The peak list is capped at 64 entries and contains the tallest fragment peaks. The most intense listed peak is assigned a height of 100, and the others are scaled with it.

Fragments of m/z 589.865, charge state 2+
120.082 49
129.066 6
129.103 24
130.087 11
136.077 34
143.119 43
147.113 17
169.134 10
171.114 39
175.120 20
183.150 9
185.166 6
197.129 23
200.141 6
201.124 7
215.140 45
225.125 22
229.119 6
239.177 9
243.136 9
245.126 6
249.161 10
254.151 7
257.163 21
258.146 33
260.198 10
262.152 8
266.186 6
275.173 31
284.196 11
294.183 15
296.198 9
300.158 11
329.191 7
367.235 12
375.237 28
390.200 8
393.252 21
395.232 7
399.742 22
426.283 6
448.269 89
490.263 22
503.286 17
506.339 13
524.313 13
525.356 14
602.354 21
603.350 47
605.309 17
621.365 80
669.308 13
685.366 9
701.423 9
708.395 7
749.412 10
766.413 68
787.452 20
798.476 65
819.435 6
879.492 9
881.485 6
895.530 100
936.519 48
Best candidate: GLLPPVVLDQK (0.99)
Molecular formula: C55H95N13O15
Intensity explained: 52%
Backbone bonds with an ion: 9 of 10
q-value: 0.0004
Precursor neutral mass: 1177.715 Da
Identified fragments: 129.103 -> y1-H2O; 130.087 -> y1-NH3; 143.119 -> a2; 147.113 -> y1; 171.114 -> b2; 257.163 -> y2-H2O; 258.146 -> y2-NH3; 266.186 -> b3-H2O; 275.173 -> y2; 284.196 -> b3; 294.183 -> internal PPV; 296.198 -> internal PVV; 390.200 -> y3; 393.252 -> internal PPVV; 399.742 -> y7++; 448.269 -> y8++; 503.286 -> y4; 506.339 -> internal PPVVL; 524.313 -> internal PVVLD; 602.354 -> y5; 621.365 -> internal PPVVLD; 701.423 -> y6; 798.476 -> y7; 895.530 -> y8

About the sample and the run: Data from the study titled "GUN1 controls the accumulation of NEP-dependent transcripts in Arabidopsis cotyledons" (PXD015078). Sampled organism(s): Arabidopsis thaliana. Protein cleavage by trypsin. Source instrument: Q Exactive.